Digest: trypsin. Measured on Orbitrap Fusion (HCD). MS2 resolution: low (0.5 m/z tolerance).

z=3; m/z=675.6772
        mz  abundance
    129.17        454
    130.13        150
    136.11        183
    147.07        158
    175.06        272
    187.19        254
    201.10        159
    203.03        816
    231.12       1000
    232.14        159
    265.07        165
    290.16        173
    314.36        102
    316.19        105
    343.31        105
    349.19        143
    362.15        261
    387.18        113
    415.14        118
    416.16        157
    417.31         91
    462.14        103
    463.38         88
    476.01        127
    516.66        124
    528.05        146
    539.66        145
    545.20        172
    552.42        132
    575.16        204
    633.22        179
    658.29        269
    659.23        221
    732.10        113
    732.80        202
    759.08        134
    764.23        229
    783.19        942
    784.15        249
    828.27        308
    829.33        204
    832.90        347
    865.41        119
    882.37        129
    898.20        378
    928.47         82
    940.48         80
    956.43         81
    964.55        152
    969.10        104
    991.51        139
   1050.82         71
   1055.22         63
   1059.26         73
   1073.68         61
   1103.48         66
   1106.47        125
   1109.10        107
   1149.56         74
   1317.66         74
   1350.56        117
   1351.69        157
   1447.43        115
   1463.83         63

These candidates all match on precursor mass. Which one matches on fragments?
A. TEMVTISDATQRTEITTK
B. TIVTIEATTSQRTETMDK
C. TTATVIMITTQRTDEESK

Option A: TEMVTISDATQRTEITTK.

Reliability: 0.99
Peak identities:
129.17: y1-H2O
147.07: y1
175.06: y3++
203.03: a2
231.12: b2
349.19: y3
362.15: b3
462.14: y4
539.66: y9++
575.16: y10++
658.29: b12-H2O++ or b6-NH3
732.80: y13++
783.19: y14++
832.90: y15++
898.20: y16++
1149.56: a11
1350.56: y12
1463.83: y13